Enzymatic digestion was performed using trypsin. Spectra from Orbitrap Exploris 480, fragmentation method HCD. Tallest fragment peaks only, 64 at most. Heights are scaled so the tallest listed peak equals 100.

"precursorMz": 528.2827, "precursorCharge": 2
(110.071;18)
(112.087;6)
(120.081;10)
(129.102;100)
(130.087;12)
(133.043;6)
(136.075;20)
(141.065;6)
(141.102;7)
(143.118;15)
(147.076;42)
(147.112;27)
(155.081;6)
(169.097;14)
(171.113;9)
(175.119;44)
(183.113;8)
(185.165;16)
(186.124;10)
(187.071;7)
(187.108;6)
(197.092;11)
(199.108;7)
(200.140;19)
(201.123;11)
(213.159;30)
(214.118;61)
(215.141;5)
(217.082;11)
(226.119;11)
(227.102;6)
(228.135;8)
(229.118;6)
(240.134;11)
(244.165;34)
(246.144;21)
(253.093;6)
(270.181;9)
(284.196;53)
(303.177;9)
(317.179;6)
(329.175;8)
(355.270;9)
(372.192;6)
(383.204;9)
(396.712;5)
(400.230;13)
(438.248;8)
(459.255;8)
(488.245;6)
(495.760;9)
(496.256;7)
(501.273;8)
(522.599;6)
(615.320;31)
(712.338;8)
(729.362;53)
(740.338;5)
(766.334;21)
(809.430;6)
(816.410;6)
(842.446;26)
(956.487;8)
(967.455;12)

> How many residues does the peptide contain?
Length: 10 residues.

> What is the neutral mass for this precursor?
With 1.00728 as the proton mass, (m/z − 1.00728) × 2 = 1054.551 Da.

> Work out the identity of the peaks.
175.119 y1 +R, 303.177 y2 +Q, 400.230 y3 +P, 501.273 y4 +T, 615.320 y6 +GG, 729.362 y7 +N, 842.446 y8 +I, 956.487 y9 +N, 214.118 b2 +VN, 383.204 y3-NH3, 712.338 y7-NH3, 197.092 b2-NH3, 186.124 a2, 112.087 immonium R-NH3

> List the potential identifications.
1) VNINGGTPQR | 0.99

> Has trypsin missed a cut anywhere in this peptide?
Zero missed sites.